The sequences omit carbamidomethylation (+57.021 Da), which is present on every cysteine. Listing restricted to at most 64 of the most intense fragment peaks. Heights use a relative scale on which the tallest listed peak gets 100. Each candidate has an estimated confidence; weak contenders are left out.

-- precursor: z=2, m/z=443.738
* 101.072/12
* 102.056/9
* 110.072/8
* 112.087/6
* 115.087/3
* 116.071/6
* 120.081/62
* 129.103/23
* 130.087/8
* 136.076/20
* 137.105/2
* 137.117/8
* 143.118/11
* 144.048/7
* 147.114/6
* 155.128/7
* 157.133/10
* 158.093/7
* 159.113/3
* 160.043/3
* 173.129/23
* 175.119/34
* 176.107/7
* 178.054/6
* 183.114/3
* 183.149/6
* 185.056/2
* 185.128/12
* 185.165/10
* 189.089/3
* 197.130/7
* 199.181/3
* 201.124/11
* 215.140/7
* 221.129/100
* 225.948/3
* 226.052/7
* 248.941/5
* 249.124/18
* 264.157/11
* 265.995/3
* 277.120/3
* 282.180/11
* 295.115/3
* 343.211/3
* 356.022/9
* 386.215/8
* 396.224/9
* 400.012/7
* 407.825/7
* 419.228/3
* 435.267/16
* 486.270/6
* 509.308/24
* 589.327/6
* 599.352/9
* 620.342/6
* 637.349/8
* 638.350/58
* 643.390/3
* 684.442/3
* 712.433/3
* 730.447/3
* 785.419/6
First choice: TFEINPR[+10.0083]
How sure: 99%
Could also be: none found
Molecular formula: C33[13C]6H61N7[15N]4O12 | Calculated mass: 885.4584 Da | Cleavages seen: 6 of 6 | Residues whose order the peaks leave open: none
Peaks accounted for: 221.129 (a_2), 120.081 (immonium F), 638.350 (y_5), 509.308 (y_4), 249.124 (b_2), 185.128 (y_1), 282.180 (y_2), 396.224 (y_3), 102.056 (immonium E), 620.342 (y_5-H2O), 785.419 (y_6), 277.120 (int(FE))

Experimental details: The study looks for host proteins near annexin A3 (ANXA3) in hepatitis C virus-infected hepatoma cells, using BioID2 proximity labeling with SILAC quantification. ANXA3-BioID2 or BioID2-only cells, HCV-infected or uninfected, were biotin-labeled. Sample conditions: organism: Homo sapiens; hepatitis C virus; strain: Huh7.5; material: cell lysate streptavidin pull-down; extract: biotinylated proteins, streptavidin enrichment, in-gel trypsin digest. The protease used was trypsin. Instrument: Q Exactive; fragmentation: HCD.